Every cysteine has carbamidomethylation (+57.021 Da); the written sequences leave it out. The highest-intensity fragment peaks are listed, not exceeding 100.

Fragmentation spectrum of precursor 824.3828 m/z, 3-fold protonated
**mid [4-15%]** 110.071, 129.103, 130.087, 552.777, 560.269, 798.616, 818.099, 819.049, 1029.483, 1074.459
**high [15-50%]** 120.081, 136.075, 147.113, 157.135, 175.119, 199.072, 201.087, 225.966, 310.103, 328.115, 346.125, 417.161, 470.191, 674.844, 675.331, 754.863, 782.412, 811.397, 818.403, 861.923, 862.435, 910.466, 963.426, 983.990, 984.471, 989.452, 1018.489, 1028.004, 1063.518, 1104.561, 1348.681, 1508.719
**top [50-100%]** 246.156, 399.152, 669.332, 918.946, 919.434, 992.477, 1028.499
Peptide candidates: {"ESEAAFNTLCPFGHGALPGPGDAR": "99%"}
Monoisotopic mass: 2470.1336 Da
Error: -2.8 ppm
Explained intensity: 74%
Bond coverage: 14 of 23
Peaks accounted for:
175.119: y1
246.156: y2
669.332: y7
782.412: y8
910.466: y10
1104.561: y12
552.777: y12²⁺
1348.681: y14
674.844: y14²⁺
1508.719: y15
754.863: y15²⁺
811.397: y16²⁺
861.923: y17²⁺
918.946: y18²⁺
992.477: y19²⁺
1028.004: y20²⁺
1063.518: y21²⁺
346.125: b3
417.161: b4
963.426: b9
199.072: b2-H2O
328.115: b3-H2O
399.152: b4-H2O
470.191: b5-H2O
1018.489: b20-H2O²⁺
201.087: internal EA
110.071: imm. H
120.081: imm. F
1028.499: y20²⁺ M+1

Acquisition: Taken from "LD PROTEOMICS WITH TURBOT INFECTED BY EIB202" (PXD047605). Source organism: Scophthalmus maximus. Recorded for this sample: material: liver lipid droplets; time: 48 hours post-injection; treatment: PBS injection (control). Cleaved with trypsin. Precursors were fragmented using HCD; instrument: Q Exactive HF.